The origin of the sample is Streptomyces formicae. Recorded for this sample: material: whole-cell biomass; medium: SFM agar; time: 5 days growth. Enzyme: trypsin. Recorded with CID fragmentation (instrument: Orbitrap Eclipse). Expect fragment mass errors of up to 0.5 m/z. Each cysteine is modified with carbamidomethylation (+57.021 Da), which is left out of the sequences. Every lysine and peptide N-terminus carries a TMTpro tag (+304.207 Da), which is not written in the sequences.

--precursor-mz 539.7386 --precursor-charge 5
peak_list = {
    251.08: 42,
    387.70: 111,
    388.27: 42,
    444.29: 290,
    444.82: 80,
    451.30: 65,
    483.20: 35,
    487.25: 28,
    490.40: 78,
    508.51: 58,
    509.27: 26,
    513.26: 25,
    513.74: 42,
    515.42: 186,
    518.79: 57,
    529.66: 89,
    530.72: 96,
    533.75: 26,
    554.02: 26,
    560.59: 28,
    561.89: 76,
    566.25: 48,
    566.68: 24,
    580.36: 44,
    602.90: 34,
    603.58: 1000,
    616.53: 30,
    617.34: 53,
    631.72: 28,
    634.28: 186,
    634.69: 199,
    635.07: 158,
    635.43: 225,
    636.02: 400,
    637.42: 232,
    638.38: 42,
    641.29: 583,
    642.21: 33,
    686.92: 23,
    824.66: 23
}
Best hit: AKLDKPLEIHGEK, 99%
Modified residues: only the fixed ones; Molecular formula: C98[13C]28H212N22[15N]8O32; Backbone bonds with an ion: 5 of 12; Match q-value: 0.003; Protein match: Conserved membrane protein in copper uptake, YcnI (KY5_3980, A0A291QBQ3); Location: 89-101; Protein's organism: Streptomyces formicae; Measured neutral mass: 2693.657 Da; Order taken from the database: A1-E8
Peak labels: {"387.70": "y4^2", "444.29": "y5^2", "451.30": "y1", "580.36": "y2", "603.58": "b8^3", "637.42": "y3", "638.38": "y3 M+1", "641.29": "b9^3"}